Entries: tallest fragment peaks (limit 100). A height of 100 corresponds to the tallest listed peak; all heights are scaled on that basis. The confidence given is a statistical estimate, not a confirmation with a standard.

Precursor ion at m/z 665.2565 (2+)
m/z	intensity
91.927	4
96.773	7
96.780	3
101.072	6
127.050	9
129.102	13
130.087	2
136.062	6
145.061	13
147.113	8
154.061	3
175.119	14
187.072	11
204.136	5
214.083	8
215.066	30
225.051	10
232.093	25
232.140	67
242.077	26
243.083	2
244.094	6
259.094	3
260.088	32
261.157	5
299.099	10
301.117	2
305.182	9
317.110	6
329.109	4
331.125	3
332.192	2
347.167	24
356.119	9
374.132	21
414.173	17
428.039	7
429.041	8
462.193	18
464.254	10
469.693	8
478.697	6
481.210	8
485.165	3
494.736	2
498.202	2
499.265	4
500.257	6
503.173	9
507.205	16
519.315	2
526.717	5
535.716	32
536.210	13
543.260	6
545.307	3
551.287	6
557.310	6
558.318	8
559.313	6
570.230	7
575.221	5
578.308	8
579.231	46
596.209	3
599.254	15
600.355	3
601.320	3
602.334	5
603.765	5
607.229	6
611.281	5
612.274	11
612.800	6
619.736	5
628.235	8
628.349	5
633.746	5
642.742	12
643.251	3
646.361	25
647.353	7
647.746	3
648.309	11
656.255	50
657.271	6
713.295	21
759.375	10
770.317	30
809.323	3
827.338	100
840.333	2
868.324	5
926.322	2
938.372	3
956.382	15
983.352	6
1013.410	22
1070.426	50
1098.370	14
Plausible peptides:
#1 (+57.02)-DSGGEGGGGHDDGR	0.65
#2 D(+57.02)SGGEGGGGHDDGR	0.25
Measured neutral mass: 1328.498 Da
Fragment annotation for the leading candidate: 175.119 -> y1 | 232.140 -> y2 | 347.167 -> y3 | 462.193 -> y4 | 599.254 -> y5 | 713.295 -> y7 | 770.317 -> y8 | 827.338 -> y9 | 414.173 -> y9++ | 956.382 -> y10 | 478.697 -> y10++ | 1013.410 -> y11 | 507.205 -> y11++ | 1070.426 -> y12 | 535.716 -> y12++ | 579.231 -> y13++ | 260.088 -> b2 | 317.110 -> b3 | 374.132 -> b4 | 503.173 -> b5 | 868.324 -> b10 | 983.352 -> b11 | 1098.370 -> b12 | 809.323 -> y9-H2O | 938.372 -> y10-H2O | 469.693 -> y10-H2O++ | 498.202 -> y11-H2O++ | 570.230 -> y13-H2O++ | 242.077 -> b2-H2O | 299.099 -> b3-H2O | 356.119 -> b4-H2O | 485.165 -> b5-H2O | 145.061 -> a1 | 232.093 -> a2 | 656.255 -> parent-H2O++ | 187.072 -> internal GE | 244.094 -> internal GGE | 331.125 -> internal SGGE

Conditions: Experimental condition: organism: Synechococcus; treatment: cyanophage infection. Protease for the digest: trypsin. Instrument: Q Exactive, HCD.